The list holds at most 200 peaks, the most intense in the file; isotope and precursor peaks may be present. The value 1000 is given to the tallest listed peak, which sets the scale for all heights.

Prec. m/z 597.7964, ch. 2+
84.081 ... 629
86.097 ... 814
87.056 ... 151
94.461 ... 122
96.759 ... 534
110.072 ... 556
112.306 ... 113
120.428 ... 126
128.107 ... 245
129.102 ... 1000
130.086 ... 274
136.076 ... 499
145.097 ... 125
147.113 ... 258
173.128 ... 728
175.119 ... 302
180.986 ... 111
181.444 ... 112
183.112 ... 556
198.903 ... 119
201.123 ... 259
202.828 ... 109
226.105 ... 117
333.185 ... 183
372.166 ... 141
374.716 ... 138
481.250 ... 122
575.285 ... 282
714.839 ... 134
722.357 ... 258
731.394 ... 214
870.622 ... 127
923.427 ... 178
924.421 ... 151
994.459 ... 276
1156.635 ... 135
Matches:
- VTASNFNQTGR (99%)
PTMs: none | Molecular formula: C49H79N17O18 | Calculated monoisotopic mass: 1193.5789 Da | Mass error: -0.5 ppm | Intensity explained: 31% | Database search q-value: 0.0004 | Protein match: Uncharacterized protein (TRIADDRAFT_53339, B3RNY7) | Precursor neutral mass: 1193.578 Da
Peak annotations: 175.119 (y1) | 333.185 (y3) | 575.285 (y5) | 722.357 (y6) | 923.427 (y8) | 994.459 (y9) | 201.123 (b2) | 183.112 (b2-H2O) | 173.128 (a2) | 87.056 (imm(N))

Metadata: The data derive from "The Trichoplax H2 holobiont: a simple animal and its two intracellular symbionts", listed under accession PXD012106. Sample origin: Trichoplax sp. H2. Experimental condition: material: whole animals. The protease here was trypsin. The fragmentation method was HCD, and the measurements were made on Q Exactive.